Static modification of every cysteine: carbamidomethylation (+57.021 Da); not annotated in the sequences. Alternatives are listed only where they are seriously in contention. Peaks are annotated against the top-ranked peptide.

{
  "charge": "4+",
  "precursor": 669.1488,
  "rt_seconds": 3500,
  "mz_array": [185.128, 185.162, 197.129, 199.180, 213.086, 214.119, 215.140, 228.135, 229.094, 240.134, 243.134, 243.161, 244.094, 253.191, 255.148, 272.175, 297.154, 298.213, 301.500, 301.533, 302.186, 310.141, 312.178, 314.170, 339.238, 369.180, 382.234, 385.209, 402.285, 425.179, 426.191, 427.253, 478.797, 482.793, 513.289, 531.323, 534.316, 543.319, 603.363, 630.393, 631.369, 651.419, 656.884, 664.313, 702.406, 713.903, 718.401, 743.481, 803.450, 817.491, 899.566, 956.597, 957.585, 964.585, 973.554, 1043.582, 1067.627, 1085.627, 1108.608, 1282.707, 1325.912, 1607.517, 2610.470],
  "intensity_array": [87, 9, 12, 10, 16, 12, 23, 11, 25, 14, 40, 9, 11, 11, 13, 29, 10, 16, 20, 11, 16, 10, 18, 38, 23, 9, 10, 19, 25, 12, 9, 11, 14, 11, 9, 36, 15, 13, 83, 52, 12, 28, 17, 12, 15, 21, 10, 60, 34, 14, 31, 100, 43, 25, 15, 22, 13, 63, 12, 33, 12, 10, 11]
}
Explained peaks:
b2	185.128
int. VN	214.119
int. LE-CO	215.140
int. GGL	228.135
int. NGG	229.094
int. LE	243.134
int. EGG	244.094
b3	298.213
int. ALE	314.170
int. PLK	339.238
int. ALEA	385.209
y3	402.285
b4	427.253
y9 2+	478.797
b9 2+	482.793
y4	531.323
y10-H2O 2+	534.316
y10 2+	543.319
y5	630.393
int. PLKQIA	651.419
y13 2+	656.884
y14 2+	713.903
y6	743.481
y8	899.566
y9	956.597
b9	964.585
y10-H2O	1067.627
y10	1085.627
Proposed sequence: LALEAPLKQIAVNGGLEGGVIVEKVR
Probability correct: 0.99
Modifications: none
Elemental formula: C120H209N33O35
Theoretical neutral mass: 2672.5589 Da
Mass error: +2.7 ppm
Intensity explained: 58%
Backbone bonds with an ion: 13 of 25
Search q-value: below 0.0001
Source protein: Chaperonin GroEL (groL, A0ABY6I7C9)
Residues: 442-467
Protein's organism: Streptomyces peucetius
Order not fixed by the main ion series: L1-A2, A5-Q9, I10-V12, G14-L16, G19-V20, K24-R26

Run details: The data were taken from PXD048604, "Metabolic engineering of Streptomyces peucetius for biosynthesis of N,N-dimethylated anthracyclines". Sampled organism(s): Streptomyces peucetius subsp. caesius. Proteins were digested with trypsin. Instrument: Q Exactive HF (fragmentation by HCD).